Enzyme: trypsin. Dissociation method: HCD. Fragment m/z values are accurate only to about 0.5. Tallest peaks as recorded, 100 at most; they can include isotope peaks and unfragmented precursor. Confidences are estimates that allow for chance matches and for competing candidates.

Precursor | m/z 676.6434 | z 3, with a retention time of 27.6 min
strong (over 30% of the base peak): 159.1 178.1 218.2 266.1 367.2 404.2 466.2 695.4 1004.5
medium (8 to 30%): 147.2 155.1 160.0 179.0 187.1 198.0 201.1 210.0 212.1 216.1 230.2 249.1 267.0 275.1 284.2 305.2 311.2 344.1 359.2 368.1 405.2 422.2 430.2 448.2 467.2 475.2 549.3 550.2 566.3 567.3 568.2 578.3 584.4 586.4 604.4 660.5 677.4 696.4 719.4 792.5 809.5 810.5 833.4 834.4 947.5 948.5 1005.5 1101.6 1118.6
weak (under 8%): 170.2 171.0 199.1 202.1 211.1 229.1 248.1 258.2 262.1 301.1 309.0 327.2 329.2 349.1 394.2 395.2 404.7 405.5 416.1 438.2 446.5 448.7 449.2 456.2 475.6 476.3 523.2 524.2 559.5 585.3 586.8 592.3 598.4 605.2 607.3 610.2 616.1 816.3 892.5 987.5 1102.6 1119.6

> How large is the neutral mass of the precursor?
Mass (neutral) 2026.908 Da, computed as (m/z − 1.00728) × 3.

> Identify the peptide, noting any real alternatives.
HQTVTQNTNGNNDEAWAK
Assignment confidence: near certain, 99%

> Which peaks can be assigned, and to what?
y1 147.2, y2 218.2, y3 404.2, y4 475.2, y5 604.4, y6 719.4, y7 833.4, y8 947.5, y9 1004.5, y10 1118.6, y11^2+ 610.2, b2 266.1, b3 367.2, b4 466.2, b5 567.3, b5^2+ 284.2, b6 695.4, b7 809.5, b11^2+ 598.4, y5-H2O 586.4, b2-NH3 249.1, b5-H2O 549.3, b8-H2O 892.5, imm(W) 159.1, b3 M+1 368.1, b5-H2O M+1 550.2, b5 M+1 568.2, y5 M+1 605.2, b6 M+1 696.4, b7 M+1 810.5, y7 M+1 834.4, y9 M+1 1005.5, y10 M+1 1119.6